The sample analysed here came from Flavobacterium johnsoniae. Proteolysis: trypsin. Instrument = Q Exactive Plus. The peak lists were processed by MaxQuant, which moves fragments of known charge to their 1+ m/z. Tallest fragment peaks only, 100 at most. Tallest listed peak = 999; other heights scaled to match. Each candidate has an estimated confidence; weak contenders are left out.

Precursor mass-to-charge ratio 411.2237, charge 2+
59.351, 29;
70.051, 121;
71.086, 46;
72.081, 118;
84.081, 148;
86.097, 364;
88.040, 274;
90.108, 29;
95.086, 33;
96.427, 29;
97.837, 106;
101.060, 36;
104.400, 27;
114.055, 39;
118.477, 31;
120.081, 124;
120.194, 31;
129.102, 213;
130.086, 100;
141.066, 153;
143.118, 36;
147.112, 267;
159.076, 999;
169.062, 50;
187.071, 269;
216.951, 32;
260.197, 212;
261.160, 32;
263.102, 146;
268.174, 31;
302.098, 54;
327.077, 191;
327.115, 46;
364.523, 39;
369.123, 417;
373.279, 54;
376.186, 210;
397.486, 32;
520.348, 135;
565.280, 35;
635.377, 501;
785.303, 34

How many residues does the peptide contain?
7 residues.

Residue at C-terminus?
K = lysine.

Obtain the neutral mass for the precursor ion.
820.433 Da; that is (m/z − 1.00728) times 2.

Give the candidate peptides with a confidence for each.
DADFLLK
Match probability: 0.99

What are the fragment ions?
| m/z | ion |
|---|---|
| 84.081 | Imm-K-NH3 |
| 86.097 | Imm-L/I |
| 88.040 | a1 |
| 120.081 | Imm-F |
| 129.102 | y1-H2O |
| 130.086 | y1-NH3 |
| 147.112 | y1 |
| 159.076 | a2 |
| 169.062 | b2-H2O |
| 187.071 | b2 |
| 260.197 | y2 |
| 261.160 | int. FL |
| 263.102 | int. DF |
| 302.098 | b3 |
| 373.279 | y3 |
| 376.186 | int. DFL |
| 520.348 | y4 |
| 635.377 | y5 |

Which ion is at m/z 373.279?
m/z 373.279 is y3: the last 3 residues (LLK), charge 1+.

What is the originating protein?
Small ribosomal subunit protein bS18 (rpsR, A5FE76), residues 47 to 53.

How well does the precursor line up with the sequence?
Calculation gives m/z 411.2238, hence an error of -0.3 ppm.